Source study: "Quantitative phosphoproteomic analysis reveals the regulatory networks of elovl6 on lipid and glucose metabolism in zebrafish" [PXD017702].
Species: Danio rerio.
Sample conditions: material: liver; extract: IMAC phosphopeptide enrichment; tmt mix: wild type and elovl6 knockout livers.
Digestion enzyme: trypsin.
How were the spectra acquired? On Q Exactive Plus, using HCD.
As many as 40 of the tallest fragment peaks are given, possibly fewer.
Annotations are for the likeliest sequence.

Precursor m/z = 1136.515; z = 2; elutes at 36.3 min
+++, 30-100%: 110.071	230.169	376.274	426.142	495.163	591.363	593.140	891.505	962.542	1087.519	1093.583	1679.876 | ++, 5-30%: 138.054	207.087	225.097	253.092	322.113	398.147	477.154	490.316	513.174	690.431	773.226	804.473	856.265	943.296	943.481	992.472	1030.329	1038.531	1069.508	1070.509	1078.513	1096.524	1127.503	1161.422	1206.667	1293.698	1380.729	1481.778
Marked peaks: y1 376.274; y2 490.316; y3 591.363; y4 690.431; y5 804.473; y6 891.505; y7 962.542; y8 1093.583; y9 1206.667; y10 1293.698; y11 1380.729; y12 1481.778; y14 1679.876; y16^2 992.472; b3 426.142; b4 593.140; y16-98^2 943.481; b4-98 495.163; b6-18 773.226; b10-18 1161.422; a3 398.147; precursor-98^2 1087.519; precursor-18^2 1127.503; internal-DH-28 225.097; internal-DH 253.092; imm(H) 110.071; intact tag 230.169
Top candidate: [Acetyl]-MDHS[Phospho]PTTSSLMASNVTNK[TMT6plex]
Confidence in the match: 98%
Calculated mass: 2271.0115 Da
Explained intensity: 84%
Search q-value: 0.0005
Neutral mass: 2271.015 Da
Order not shown by the fragments: M1-D2, P5-T6